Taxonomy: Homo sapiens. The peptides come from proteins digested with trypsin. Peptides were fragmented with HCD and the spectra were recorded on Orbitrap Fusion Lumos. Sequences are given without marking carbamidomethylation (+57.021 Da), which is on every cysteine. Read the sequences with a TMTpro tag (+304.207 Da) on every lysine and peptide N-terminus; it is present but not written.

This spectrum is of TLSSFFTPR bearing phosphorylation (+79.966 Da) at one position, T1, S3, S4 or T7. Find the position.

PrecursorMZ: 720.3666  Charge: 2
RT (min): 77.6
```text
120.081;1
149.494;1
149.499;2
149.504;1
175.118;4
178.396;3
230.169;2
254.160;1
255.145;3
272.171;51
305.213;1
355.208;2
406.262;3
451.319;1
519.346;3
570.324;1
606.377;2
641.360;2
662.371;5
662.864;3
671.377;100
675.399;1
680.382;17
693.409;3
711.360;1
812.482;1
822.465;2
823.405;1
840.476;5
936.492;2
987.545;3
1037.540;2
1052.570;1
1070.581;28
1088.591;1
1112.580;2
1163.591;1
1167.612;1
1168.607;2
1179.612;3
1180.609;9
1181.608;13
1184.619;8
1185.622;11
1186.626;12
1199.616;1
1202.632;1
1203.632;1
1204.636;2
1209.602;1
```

It is on T7, making the peptide TLSSFFT[+79.9663]PR. Fits T7, not S4: b4 at 693.409, b5 at 840.476 and b6 at 987.545. The site that agrees with b4 at 693.409, b5 at 840.476 and b6 at 987.545 is T7 and not S3. The ions b2 at 519.346, b4 at 693.409 and b5 at 840.476 fit T7 and not T1.

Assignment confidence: secure, 99%
Fragment assignments:
| m/z | ion |
|---|---|
| 175.118 | y1 |
| 272.171 | y2 |
| 406.262 | b1 |
| 519.346 | b2 |
| 606.377 | b3 |
| 693.409 | b4 |
| 840.476 | b5 |
| 987.545 | b6 |
| 254.160 | y2-H2O |
| 255.145 | y2-NH3 |
| 355.208 | y3-H3PO4 |
| 823.405 | y7-H3PO4 |
| 936.492 | y8-H3PO4 |
| 675.399 | b4-H2O |
| 822.465 | b5-H2O |
| 1070.581 | b7-H3PO4 |
| 812.482 | a5 |
| 671.377 | precursor-H3PO4++ |
| 711.360 | precursor-H2O++ |
| 120.081 | imm F |
| 305.213 | tag ion |